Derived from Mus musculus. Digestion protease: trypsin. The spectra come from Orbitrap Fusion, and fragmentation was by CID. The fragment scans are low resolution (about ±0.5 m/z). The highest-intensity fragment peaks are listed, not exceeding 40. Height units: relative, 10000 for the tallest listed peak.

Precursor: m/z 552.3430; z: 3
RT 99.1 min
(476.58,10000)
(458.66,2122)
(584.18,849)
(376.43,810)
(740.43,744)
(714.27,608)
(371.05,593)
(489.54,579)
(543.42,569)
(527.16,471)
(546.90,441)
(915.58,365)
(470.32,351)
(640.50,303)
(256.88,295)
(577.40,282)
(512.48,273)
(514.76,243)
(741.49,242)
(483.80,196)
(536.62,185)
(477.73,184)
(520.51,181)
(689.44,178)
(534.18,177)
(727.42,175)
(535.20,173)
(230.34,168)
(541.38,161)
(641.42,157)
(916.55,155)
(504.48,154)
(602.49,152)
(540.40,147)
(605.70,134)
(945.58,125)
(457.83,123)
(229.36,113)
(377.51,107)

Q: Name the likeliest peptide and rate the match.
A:
#1 LDPGK[TMT6plex]PESILK[TMT6plex] (99%)

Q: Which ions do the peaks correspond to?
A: 476.58: y9 3+, 458.66: y6 2+, 584.18: b9 2+, 376.43: y1, 740.43: b5, 714.27: y9 2+, 489.54: y2, 527.16: b8 2+, 915.58: y6, 640.50: b10 2+, 514.76: y10 3+, 741.49: b5 13C, 916.55: y6 13C, 377.51: y1 13C

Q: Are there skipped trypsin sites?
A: No missed sites.

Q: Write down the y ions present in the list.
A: y1, y2, y6, y9 and y10.

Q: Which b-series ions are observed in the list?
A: b5, b8, b9 and b10.

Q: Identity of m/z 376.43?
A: Identity of m/z 376.43: y1 - the last residue (K), charge 1+.